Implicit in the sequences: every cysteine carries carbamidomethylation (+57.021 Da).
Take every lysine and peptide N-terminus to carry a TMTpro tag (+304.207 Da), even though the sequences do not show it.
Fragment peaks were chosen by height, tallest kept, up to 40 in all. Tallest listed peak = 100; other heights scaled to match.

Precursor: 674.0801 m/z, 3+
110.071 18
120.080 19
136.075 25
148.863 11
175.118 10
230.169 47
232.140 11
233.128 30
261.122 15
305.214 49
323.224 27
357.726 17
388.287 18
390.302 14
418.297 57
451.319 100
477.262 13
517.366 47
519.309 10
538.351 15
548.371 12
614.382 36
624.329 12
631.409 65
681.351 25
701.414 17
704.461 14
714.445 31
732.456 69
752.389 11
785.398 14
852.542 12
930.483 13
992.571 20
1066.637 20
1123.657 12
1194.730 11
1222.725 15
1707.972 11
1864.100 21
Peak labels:
| m/z | ion |
|---|---|
| 451.319 | y1+ |
| 305.214 | whole tag |
| 1066.637 | b4+ |
| 120.080 | immonium F |
| 1222.725 | b6+ |
| 538.351 | y2+ |
| 1123.657 | b5+ |
| 852.542 | b2+ |
| 1194.730 | a6+ |
Potential peptides:
  KDVDGVFLSK [0.99]
Mods: only the fixed ones | Elemental formula: C74[13C]21H157N15[15N]6O25 | Share of listed intensity explained: 26% | Residues whose order the peaks leave open: K1-D2, V3-D4, F7-L8

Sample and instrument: The specimen is from Mus musculus. Sample conditions: material: chondrocytes; extract: total protein (unenriched); fraction: 12. Proteins were proteolysed with trypsin. MS/MS acquired on Orbitrap Fusion Lumos.